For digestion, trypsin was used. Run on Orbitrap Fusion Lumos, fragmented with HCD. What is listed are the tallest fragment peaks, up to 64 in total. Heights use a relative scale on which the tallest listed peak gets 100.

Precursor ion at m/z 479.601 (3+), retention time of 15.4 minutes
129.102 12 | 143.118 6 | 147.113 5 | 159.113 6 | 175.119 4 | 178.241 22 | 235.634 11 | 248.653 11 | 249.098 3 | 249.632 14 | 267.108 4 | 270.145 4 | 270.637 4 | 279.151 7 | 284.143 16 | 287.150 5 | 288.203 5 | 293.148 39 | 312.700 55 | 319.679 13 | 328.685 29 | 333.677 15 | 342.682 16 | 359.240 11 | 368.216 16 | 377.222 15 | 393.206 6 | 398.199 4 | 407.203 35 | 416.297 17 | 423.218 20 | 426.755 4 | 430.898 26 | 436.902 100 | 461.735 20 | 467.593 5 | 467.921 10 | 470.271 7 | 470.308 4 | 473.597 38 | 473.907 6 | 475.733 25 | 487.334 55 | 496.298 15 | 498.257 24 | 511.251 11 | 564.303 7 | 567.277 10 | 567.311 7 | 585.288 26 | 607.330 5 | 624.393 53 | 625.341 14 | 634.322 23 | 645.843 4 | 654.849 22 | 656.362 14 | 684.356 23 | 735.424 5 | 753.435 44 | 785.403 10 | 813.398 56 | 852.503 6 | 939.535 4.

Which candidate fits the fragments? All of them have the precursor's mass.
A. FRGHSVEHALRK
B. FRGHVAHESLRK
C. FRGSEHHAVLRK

Choice A, FRGHSVEHALRK.

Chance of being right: 99%
Explained peaks: 147.113 -> y1+ | 416.297 -> y3+ | 487.334 -> y4+ | 624.393 -> y5+ | 312.700 -> y5++ | 753.435 -> y6+ | 377.222 -> y6++ | 852.503 -> y7+ | 426.755 -> y7++ | 939.535 -> y8+ | 470.271 -> y8++ | 567.311 -> y10++ | 498.257 -> b4+ | 249.632 -> b4++ | 585.288 -> b5+ | 293.148 -> b5++ | 684.356 -> b6+ | 342.682 -> b6++ | 813.398 -> b7+ | 407.203 -> b7++ | 475.733 -> b8++ | 511.251 -> b9++ | 645.843 -> b11++ | 129.102 -> y1-H2O+ | 470.308 -> y4-NH3+ | 735.424 -> y6-H2O+ | 368.216 -> y6-H2O++ | 287.150 -> b2-NH3+ | 567.277 -> b5-H2O+ | 284.143 -> b5-H2O++ | 333.677 -> b6-H2O++ | 398.199 -> b7-H2O++ | 656.362 -> a6+ | 785.403 -> a7+ | 473.597 -> parent-H2O+++ | 249.098 -> int. EH-H2O | 267.108 -> int. EH